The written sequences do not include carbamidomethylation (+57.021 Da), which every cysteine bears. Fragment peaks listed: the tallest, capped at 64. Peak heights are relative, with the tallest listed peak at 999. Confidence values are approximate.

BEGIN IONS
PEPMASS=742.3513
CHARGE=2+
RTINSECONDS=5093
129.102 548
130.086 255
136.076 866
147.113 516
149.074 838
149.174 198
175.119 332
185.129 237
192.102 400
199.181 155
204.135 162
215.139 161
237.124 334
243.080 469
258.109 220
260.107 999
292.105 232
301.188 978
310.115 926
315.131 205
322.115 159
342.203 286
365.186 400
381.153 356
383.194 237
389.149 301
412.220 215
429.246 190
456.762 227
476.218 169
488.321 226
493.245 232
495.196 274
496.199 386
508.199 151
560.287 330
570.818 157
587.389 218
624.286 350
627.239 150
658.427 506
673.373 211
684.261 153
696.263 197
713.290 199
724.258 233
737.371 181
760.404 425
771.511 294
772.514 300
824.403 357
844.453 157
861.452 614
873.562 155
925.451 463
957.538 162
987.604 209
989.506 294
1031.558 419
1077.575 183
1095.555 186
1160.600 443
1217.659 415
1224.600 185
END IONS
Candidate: MQEGLTSLMQM[+15.9949]AK - firm, 99%
Mods: oxidation on M11 | Theoretical neutral mass: 1482.6881 Da | Precursor mass error: -0.0 ppm | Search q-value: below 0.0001 | From protein: Acetyl-coenzyme A carboxylase carboxyl transferase subunit beta (accD, Q8RGA0) | Taxon: Fusobacterium nucleatum | Measured neutral mass: 1482.688 Da
What each peak is:
| m/z | ion |
|---|---|
| 147.113 | y1 |
| 365.186 | y3 |
| 493.245 | y4 |
| 624.286 | y5 |
| 737.371 | y6 |
| 824.403 | y7 |
| 925.451 | y8 |
| 1095.555 | y10 |
| 1224.600 | y11 |
| 260.107 | b2 |
| 389.149 | b3 |
| 129.102 | y1-H2O |
| 130.086 | y1-NH3 |
| 301.188 | y3-CH4SO |
| 429.246 | y4-CH4SO |
| 476.218 | y4-NH3 |
| 560.287 | y5-CH4SO |
| 673.373 | y6-CH4SO |
| 760.404 | y7-CH4SO |
| 861.452 | y8-CH4SO |
| 1031.558 | y10-CH4SO |
| 1160.600 | y11-CH4SO |
| 243.080 | b2-NH3 |
| 315.131 | int QEG |

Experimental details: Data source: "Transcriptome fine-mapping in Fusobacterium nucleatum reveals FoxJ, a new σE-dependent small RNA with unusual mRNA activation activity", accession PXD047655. Biological source: Fusobacterium nucleatum subsp. nucleatum ATCC 23726. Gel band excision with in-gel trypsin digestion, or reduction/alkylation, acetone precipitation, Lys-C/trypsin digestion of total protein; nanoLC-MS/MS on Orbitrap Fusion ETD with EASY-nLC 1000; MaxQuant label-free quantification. Enzymatic digestion was performed using trypsin. The instrument was Orbitrap Fusion, and the fragmentation method was HCD.